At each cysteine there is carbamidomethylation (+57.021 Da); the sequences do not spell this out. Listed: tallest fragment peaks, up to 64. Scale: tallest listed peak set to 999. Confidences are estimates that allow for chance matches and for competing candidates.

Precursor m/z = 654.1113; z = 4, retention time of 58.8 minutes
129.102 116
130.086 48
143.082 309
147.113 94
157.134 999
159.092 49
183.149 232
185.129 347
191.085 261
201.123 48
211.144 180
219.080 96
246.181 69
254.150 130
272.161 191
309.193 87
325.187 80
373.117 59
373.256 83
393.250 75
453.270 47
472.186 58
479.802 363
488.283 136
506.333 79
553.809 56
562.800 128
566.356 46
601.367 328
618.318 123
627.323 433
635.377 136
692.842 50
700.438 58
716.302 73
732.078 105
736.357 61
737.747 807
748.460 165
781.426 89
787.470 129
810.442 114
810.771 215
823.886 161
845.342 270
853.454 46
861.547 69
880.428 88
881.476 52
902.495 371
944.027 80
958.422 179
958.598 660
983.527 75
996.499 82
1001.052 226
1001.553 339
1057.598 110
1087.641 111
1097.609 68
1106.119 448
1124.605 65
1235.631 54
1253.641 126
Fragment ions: {"129.102": "y1-H2O", "130.086": "y1-NH3", "147.113": "y1", "157.134": "a2", "183.149": "PL-CO internal", "185.129": "b2", "191.085": "SM-CO internal", "201.123": "LS internal", "211.144": "PL internal", "219.080": "SM internal", "246.181": "y2", "254.150": "b3-H2O", "272.161": "b3", "325.187": "PLN internal", "393.250": "y3", "453.270": "EPLI internal", "479.802": "y8(2+)", "506.333": "y4", "566.356": "PLIEL internal", "635.377": "y5", "737.747": "y19(3+)", "748.460": "y6", "781.426": "y20(3+)", "810.442": "y21(3+)", "810.771": "y21(3+) isotope", "861.547": "y7", "944.027": "y16(2+)", "958.598": "y8", "1001.052": "y17(2+)", "1001.553": "y17(2+) isotope", "1057.598": "y18(2+)", "1087.641": "y9", "1097.609": "y19-NH3(2+)", "1106.119": "y19(2+)"}
Peptide candidates: {"ALSMPLNGLKEEDKEPLIELFVK": 0.99}
Elemental formula: C119H197N27O36S
Calculated monoisotopic mass: 2612.4135 Da
Cleavages seen: 15 of 22
Neutral mass: 2612.416 Da

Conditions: Species sampled: Homo sapiens. Peptides were produced with trypsin as the protease. Fragmentation | HCD.